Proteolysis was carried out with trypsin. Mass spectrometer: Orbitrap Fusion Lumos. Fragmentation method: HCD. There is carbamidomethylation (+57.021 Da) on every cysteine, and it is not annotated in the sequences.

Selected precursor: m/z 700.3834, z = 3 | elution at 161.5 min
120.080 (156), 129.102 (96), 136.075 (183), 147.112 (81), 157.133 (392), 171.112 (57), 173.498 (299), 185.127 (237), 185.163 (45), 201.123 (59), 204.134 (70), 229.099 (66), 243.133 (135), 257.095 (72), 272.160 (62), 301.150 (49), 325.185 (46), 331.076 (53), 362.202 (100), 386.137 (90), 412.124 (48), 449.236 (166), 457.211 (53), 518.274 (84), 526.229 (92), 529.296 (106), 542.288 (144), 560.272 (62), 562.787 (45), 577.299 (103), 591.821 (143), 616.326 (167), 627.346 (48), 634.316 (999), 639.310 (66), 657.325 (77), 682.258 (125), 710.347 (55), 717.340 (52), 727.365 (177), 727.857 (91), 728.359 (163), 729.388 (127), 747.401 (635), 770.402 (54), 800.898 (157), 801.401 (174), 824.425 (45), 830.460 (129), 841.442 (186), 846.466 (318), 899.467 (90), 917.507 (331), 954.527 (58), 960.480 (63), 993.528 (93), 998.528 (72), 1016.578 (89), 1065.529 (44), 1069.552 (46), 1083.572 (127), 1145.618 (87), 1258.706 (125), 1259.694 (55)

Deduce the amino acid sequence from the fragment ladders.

The uncharged mass of the precursor at m/z 700.3834 (3+) is 2098.128 Da.

Reading the y ions from the C-terminus, with water plus a proton (19.018) as the start:
y1 147.112: +128.094 = K
y2 204.134: +57.022 = G
y4 362.202: +158.068 = perhaps A + S, or G + T (order unknown)
y5 449.236: +87.034 = S
y6 577.299: +128.063 = Q
y7 634.316: +57.017 = G
y8 747.401: +113.085 = L/I
y9 846.466: +99.065 = V
y10 917.507: +71.041 = A
y11 1016.578: +99.071 = V
y12 1145.618: +129.040 = E
y13 1258.706: +113.088 = L/I
Beyond the last y ion, up to the whole peptide (MH+): 840.43 = residues not identified by this step

b-ion series, N-terminus onward, starting at 1.007 (a proton):
b2 185.127: +184.120 = perhaps A + L/I (order unknown)
b3 272.160: +87.033 = S
b? 657.325: +385.165 = residues not identified by this step
b? 728.359: +71.034 = A
b? 841.442: +113.083 = L/I
b? 954.527: +113.085 = L/I
b? 1083.572: +129.045 = E

Partial sequence: [gap 184.120]S[gap 385.165]ALLEVAVLGQS[gap 158.068]GK. L stands for leucine or isoleucine, which have the same mass.

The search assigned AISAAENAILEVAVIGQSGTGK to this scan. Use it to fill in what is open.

The gap of 184.120 is AI, calculated 184.121.
The gap of 385.165 is AAEN, calculated 385.160.
The gap of 158.068 is GT, calculated 158.069.
Whole peptide: calculated 2098.127 Da, measured 2098.128.

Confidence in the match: very strong, 99%
Matched peaks: 129.10 = y(1)-18; 147.11 = y(1); 157.13 = a(2); 171.11 = internal-VA; 185.13 = b(2); 201.12 = internal-IS; 204.13 = y(2); 243.13 = internal-LE; 272.16 = b(3); 325.19 = b(4)-18; 362.20 = y(4); 449.24 = y(5); 560.27 = y(6)-17; 577.30 = y(6); 634.32 = y(7); 639.31 = b(7)-18; 657.33 = b(7); 710.35 = b(8)-18; 728.36 = b(8); 729.39 = y(8)-18; 747.40 = y(8); 824.43 = b(9)-17; 841.44 = b(9); 846.47 = y(9); 917.51 = y(10); 954.53 = b(10); 1016.58 = y(11); 1083.57 = b(11); 1145.62 = y(12); 1258.71 = y(13)